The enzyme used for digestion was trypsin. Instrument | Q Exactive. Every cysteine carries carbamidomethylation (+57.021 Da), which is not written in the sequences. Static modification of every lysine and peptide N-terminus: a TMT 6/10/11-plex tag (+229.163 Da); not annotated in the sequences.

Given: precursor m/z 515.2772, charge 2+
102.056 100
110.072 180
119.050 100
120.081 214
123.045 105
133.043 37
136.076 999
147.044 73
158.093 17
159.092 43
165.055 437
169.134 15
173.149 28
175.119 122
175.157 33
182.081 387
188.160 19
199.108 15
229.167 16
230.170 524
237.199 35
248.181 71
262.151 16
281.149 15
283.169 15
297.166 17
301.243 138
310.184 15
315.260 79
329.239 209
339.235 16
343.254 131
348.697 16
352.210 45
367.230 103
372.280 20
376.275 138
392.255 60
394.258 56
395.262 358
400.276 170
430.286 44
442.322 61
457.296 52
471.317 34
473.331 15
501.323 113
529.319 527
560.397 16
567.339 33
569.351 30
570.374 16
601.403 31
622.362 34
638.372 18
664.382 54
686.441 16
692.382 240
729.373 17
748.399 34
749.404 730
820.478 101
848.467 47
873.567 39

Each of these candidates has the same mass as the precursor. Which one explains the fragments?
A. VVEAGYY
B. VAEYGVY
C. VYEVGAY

Option B: VAEYGVY.

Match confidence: 0.98
What each peak is:
- 102.06: imm. E
- 136.08: imm. Y
- 182.08: y1
- 230.17: cleaved tag
- 281.15: y2
- 301.24: a1
- 329.24: b1
- 372.28: a2
- 400.28: b2
- 501.32: a3
- 529.32: b3
- 692.38: b4
- 749.40: b5
- 820.48: a6
- 848.47: b6